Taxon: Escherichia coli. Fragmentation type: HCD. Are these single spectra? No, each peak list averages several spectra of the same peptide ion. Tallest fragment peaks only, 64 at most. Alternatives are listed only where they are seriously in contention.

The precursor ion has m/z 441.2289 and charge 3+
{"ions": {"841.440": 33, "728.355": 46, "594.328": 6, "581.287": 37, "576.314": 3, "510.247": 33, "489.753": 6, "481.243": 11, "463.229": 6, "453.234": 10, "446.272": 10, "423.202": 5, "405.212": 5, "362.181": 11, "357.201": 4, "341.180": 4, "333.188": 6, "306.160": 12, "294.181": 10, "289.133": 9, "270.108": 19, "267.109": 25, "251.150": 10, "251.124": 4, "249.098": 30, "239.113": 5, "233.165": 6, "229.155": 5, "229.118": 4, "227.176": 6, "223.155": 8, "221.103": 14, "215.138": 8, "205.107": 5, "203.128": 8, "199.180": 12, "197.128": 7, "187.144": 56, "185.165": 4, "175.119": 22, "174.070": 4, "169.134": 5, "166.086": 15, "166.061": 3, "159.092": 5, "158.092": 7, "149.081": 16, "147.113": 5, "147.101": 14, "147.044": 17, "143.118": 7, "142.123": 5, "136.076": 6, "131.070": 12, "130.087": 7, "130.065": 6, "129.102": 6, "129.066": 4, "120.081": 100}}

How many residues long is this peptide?
11 residues long.

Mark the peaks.
immonium F: 120.081
a2: 187.144
y6: 728.355
y5: 581.287
y7: 841.440
y4: 510.247
internal-EH-H2O: 249.098
internal-EH: 267.109
y1: 175.119
y2: 306.160
b4: 481.243
internal-HL: 251.150
y3: 453.234
y2-NH3: 289.133
b2: 215.138
internal-HL-CO: 223.155
y1-NH3: 158.092
b2-H2O: 197.128
b5: 594.328
y8²⁺: 489.753
b4-H2O: 463.229
internal-EH-CO: 239.113
internal-FAGF: 423.202
internal-AG: 129.066
b5-H2O: 576.314

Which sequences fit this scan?
TLEHLFAGFMR
Reliability: confident

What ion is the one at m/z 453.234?
The peak at m/z 453.234 comes from y3, that is, the last 3 residues (FMR), charge 1+.

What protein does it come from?
S-ribosylhomocysteine lyase (luxS, P45578), residues 55 to 65.